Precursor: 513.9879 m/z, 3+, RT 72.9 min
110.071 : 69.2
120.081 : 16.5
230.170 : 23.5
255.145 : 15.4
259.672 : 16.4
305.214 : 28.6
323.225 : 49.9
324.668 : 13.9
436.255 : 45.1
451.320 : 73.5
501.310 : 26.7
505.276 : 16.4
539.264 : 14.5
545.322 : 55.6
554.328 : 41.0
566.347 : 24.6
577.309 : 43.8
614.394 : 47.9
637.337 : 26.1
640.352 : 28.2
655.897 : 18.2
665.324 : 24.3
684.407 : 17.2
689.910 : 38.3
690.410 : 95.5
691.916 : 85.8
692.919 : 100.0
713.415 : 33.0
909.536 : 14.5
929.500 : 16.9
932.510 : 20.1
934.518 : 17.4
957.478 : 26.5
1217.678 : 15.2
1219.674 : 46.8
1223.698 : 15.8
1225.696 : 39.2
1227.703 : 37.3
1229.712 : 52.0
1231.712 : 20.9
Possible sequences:
* [+304.2071]-GRLPVFDK[+304.2071] [toss-up]
* [+304.2071]-GRIPVFDK[+304.2071] [long shot]
Marked peaks, taking the likeliest candidate: 451.320 [y1] | 566.347 [y2] | 713.415 [y3] | 909.536 [y5] | 259.672 [b2++] | 545.322 [b7++] | 501.310 [b2-NH3] | 614.394 [b3-NH3] | 120.081 [imm(F)] | 305.214 [intact tag]

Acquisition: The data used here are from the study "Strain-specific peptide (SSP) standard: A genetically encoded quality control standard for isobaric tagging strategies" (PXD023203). Taxon: Mus musculus. Digestion protease: trypsin. Instrument and fragmentation method: Orbitrap Eclipse, HCD.